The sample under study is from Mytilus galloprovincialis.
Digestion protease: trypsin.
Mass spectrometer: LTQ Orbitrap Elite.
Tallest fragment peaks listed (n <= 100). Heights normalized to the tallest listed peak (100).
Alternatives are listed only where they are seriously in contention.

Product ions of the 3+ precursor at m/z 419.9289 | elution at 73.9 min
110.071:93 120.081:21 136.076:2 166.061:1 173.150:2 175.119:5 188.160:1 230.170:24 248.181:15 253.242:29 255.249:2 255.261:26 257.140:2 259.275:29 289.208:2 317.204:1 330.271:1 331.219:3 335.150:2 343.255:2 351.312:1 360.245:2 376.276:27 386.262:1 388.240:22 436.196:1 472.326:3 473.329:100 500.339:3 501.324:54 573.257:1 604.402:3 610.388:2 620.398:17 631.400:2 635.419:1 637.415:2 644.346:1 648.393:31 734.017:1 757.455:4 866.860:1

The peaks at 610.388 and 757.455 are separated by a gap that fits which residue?
A residue mass of 147.068, that of phenylalanine (F), matches the observed gap of 147.067.

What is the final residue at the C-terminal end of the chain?
The residue is lysine (K).

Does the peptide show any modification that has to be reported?
Yes. What should be reported: a TMT 6/10/11-plex tag on the N-terminus and a TMT 6/10/11-plex tag on K7.

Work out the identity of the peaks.
376.276 → y1 +K(tmt)
473.329 → y2 +P
610.388 → y3 +H
757.455 → y4 +F
331.219 → b1 +(tmt)-T
388.240 → b2 +G
501.324 → b3 +I
648.393 → b4 +F
360.245 → a2
620.398 → a4
110.071 → immonium H
120.081 → immonium F
230.170 → whole tag

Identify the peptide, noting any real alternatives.
(tmt)-TGIFHPK(tmt)
Estimated confidence: near certain

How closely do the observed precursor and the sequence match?
Calculated m/z: 419.9288; error: +0.1 ppm.